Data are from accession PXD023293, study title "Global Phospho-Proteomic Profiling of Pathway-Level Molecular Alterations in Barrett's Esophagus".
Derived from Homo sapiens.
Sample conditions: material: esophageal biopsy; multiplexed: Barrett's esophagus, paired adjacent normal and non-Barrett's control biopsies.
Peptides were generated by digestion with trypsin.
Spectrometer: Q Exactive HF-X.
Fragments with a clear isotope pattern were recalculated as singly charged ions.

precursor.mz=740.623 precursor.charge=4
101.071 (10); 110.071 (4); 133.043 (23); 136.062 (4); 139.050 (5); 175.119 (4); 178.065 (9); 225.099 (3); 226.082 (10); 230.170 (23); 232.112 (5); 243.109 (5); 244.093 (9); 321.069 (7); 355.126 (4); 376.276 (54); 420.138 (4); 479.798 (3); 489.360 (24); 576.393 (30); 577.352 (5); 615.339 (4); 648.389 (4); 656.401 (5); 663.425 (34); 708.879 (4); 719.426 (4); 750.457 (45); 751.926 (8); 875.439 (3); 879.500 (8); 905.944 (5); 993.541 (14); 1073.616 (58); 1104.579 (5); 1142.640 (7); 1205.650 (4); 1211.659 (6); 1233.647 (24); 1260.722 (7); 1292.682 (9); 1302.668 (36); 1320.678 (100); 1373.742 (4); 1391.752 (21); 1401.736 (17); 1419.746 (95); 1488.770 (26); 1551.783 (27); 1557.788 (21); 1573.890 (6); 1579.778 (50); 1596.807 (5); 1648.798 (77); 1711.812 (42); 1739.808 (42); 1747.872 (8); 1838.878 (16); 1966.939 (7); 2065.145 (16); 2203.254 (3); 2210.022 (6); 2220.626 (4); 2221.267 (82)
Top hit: [+229.1629]-K[+229.1629]GQWDC[+57.0215]SVC[+57.0215]C[+57.0215]VQNESSSLK[+229.1629] (confidence 0.99)
Modified residues: a TMT 6/10/11-plex tag on the N-terminus, a TMT 6/10/11-plex tag on K1, carbamidomethylation on C6, carbamidomethylation on C9, carbamidomethylation on C10 and a TMT 6/10/11-plex tag on K19
Elemental formula: C115[13C]12H206N31[15N]3O40S3
Explained intensity: 71%
Cleavages seen: 15 of 18
Protein's organism: Homo sapiens
Neutral mass: 2958.463 Da
Residues whose order the peaks leave open: K1-W4
Peak identities: [(101.071, "Imm-Q"), (133.043, "Imm-C(cam)"), (226.082, "internal NE-H2O"), (230.170, "cleaved tag"), (243.109, "internal QN"), (244.093, "internal NE"), (321.069, "internal C[+57.0215]C[+57.0215]"), (376.276, "y1"), (420.138, "internal VC[+57.0215]C[+57.0215]"), (479.798, "b4(2+)"), (489.360, "y2"), (576.393, "y3"), (663.425, "y4"), (750.457, "y5"), (879.500, "y6"), (993.541, "y7"), (1073.616, "b5"), (1104.579, "y8-NH3"), (1205.650, "a6"), (1233.647, "b6"), (1292.682, "a7"), (1302.668, "b7-H2O"), (1320.678, "b7"), (1391.752, "a8"), (1401.736, "b8-H2O"), (1419.746, "b8"), (1551.783, "a9"), (1579.778, "b9"), (1711.812, "a10"), (1739.808, "b10"), (1838.878, "b11"), (1966.939, "b12"), (2210.022, "b14")]